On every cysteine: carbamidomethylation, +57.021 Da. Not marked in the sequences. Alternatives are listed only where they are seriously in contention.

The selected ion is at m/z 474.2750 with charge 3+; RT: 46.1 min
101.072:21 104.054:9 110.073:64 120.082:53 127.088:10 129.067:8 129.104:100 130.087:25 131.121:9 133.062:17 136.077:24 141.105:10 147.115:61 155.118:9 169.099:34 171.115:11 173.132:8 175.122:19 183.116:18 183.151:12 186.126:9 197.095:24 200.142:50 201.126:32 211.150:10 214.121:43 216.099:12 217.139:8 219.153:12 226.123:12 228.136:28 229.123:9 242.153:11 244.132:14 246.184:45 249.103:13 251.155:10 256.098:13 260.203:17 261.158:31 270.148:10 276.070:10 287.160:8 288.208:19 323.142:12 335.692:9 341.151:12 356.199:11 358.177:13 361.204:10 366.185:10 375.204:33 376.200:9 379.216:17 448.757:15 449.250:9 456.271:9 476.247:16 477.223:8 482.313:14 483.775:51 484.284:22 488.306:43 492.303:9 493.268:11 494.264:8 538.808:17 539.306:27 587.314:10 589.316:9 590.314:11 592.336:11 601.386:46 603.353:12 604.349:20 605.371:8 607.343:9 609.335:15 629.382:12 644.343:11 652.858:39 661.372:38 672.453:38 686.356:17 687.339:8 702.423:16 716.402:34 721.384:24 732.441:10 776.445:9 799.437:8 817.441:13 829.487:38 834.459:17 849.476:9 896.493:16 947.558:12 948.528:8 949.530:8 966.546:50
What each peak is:
129.104 y1-18
110.073 immonium H
147.115 y1
483.775 y8^2+
966.546 y8
214.121 b2
652.858 y11-17^2+
829.487 y7
661.372 y11^2+
716.402 y6
375.204 y3
261.158 y2
130.087 y1-17
197.095 b2-17
101.072 immonium Q
604.349 y10^2+
379.216 LQH internal
244.132 y2-17
358.177 y3-17
356.199 NLQ internal
186.126 a2
949.530 y8-17
948.528 y8-18
Leading candidate: VNLQHLDLLNNK [firm]
Precursor error: +13.9 ppm
Cleavages seen: 8 of 11
Protein match: Leucine-rich repeat-containing protein 59 (LRRC59, Q96AG4)
Order taken from the database: L3-Q4, D7-L9

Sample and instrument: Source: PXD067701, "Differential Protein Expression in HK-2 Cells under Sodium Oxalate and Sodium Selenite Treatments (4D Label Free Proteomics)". The specimen is from Homo sapiens. Sample details: strain: HK-2; material: cells. Protease for the digest: trypsin. Setup: Q Exactive, HCD.